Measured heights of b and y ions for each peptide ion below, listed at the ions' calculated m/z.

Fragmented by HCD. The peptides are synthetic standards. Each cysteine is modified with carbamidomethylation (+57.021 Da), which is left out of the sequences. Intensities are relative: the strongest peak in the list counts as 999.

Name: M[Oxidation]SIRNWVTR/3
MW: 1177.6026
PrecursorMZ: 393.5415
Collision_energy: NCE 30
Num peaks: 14
175.12 435 y1
188.12 15 y3^2
235.07 32 b2
276.17 999 y2
338.18 30 y5^2
375.24 586 y3
416.23 303 y6^2
472.77 493 y7^2
504.26 30 b4
516.29 733 y8^2
561.31 112 y4
618.30 29 b5
675.36 169 y5
804.38 19 b6

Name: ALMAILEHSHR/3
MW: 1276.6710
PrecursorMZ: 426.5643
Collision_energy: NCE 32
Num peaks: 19
175.12 392 y1
185.13 666 b2
268.64 247 y4^2
312.18 120 y2
316.17 457 b3
333.16 155 y5^2
387.21 10 b4
389.70 595 y6^2
399.21 427 y3
440.24 11 b8^2
446.24 453 y7^2
481.76 568 y8^2
536.27 826 y4
547.28 479 y9^2
603.82 29 y10^2
665.31 858 y5
778.40 999 y6
891.48 245 y7
962.52 169 y8

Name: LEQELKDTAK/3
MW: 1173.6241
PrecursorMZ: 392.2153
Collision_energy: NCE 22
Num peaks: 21
147.11 56 y1
218.15 13 y2
243.13 151 b2
281.66 13 y5^2
319.20 63 y3
338.21 121 y6^2
371.19 25 b3
402.73 16 y7^2
428.72 16 b7^2
434.22 59 y4
466.76 433 y8^2
479.25 11 b8^2
500.24 32 b4
514.77 9 b9^2
531.28 999 y9^2
562.32 42 y5
613.32 8 b5
675.40 36 y6
804.45 46 y7
856.44 2 b7
957.49 3 b8

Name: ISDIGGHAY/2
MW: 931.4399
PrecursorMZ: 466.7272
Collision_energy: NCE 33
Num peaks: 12
182.08 461 y1
201.12 495 b2
253.12 104 y2
316.15 300 b3
390.18 528 y3
447.20 180 y4
504.22 695 y5
617.30 576 y6
680.34 31 b7
732.33 535 y7
751.37 27 b8
819.36 999 y8

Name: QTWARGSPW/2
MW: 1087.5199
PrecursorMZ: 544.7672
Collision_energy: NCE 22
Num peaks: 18
205.10 20 y1
230.11 122 b2
302.15 999 y2
389.18 24 y3
394.20 18 b7^2
416.19 13 b3
430.21 65 y7^2
442.72 47 b8^2
446.20 20 y4
480.74 18 y8^2
487.23 22 b4
602.30 73 y5
643.33 16 b5
673.34 116 y6
700.35 4 b6
787.38 265 b7
859.42 257 y7
960.47 39 y8

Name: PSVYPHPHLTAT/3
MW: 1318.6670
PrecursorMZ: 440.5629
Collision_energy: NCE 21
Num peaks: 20
120.07 581 y1
185.09 75 b2
191.10 202 y2
284.16 64 b3
292.15 22 y3
341.17 207 b6^2
437.23 21 y8^2
447.22 73 b4
458.23 224 b8^2
514.77 287 b9^2
518.76 17 y9^2
544.28 66 b5
565.29 611 b10^2
568.30 16 y10^2
600.81 999 b11^2
611.81 117 y11^2
639.35 89 y6
681.34 93 b6
873.46 16 y8
915.45 15 b8

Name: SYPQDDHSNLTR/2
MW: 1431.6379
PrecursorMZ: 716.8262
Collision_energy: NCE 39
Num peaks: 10
175.12 999 y1
276.17 235 y2
590.33 229 y5
591.78 215 y10^2
673.31 109 y11^2
727.38 669 y6
842.41 188 y7
957.44 402 y8
1085.50 243 y9
1182.55 214 y10

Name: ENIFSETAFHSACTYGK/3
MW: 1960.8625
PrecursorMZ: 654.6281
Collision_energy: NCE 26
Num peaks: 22
147.11 19 y1
204.13 55 y2
244.09 291 b2
357.18 86 b3
367.20 29 y3
462.21 49 y8^2
468.25 12 y4
535.74 34 y9^2
571.26 56 y10^2
621.78 136 y11^2
628.28 20 y5
686.30 171 y12^2
699.31 23 y6
729.82 927 y13^2
786.35 96 y7
803.35 999 y14^2
859.90 201 y15^2
916.92 21 y16^2
923.40 93 y8
1070.47 44 y9
1141.51 24 y10
1242.56 11 y11